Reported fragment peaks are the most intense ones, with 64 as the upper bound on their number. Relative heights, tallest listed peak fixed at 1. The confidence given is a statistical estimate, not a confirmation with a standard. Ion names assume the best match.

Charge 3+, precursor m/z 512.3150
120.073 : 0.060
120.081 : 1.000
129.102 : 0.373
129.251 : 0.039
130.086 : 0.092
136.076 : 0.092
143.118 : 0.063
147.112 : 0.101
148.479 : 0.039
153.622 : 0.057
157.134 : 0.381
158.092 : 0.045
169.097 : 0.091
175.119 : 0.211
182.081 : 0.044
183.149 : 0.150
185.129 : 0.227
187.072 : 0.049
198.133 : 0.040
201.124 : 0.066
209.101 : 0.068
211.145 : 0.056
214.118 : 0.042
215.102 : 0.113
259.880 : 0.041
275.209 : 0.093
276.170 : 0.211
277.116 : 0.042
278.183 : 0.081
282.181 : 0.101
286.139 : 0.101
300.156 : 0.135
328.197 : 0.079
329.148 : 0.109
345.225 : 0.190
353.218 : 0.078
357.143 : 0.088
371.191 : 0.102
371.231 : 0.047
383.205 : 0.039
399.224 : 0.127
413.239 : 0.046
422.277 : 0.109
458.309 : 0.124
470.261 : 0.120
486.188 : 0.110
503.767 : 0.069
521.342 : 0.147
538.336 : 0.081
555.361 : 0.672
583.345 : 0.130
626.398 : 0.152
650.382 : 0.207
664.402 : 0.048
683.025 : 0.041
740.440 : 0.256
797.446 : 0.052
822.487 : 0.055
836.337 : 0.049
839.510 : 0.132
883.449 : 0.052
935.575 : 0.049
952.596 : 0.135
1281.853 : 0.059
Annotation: 175.119 y1, 345.225 y3, 458.309 y4, 555.361 y5, 278.183 y5(2+), 626.398 y6, 740.440 y7, 839.510 y8, 952.596 y9, 185.129 b2, 399.224 b4, 470.261 b5, 583.345 b6, 158.092 y1-NH3, 328.197 y3-NH3, 538.336 y5-NH3, 822.487 y8-NH3, 935.575 y9-NH3, 157.134 a2, 371.231 a4, 169.097 AP internal, 183.149 PI-CO internal, 187.072 DA internal, 211.145 PI internal, 214.118 VN internal, 215.102 VD internal, 282.181 API internal, 286.139 VDA internal, 300.156 DAI internal, 353.218 APIA internal, 413.239 DAII internal
Call: ALVDAIIVNAPIAVR
Match confidence: almost certain, 98%
Error: -0.7 ppm | Cleavages seen: 11 of 14 | Residues the ladder does not order: A1-L2, V3-D4, A13-V14

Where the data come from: Conditions of this sample: organism: Clostridium kluyveri-dominated enrichment culture; material: cell pellet; medium: mineral medium. The enzyme used for digestion was trypsin. Peptides were fragmented with HCD and the spectra were recorded on Q Exactive.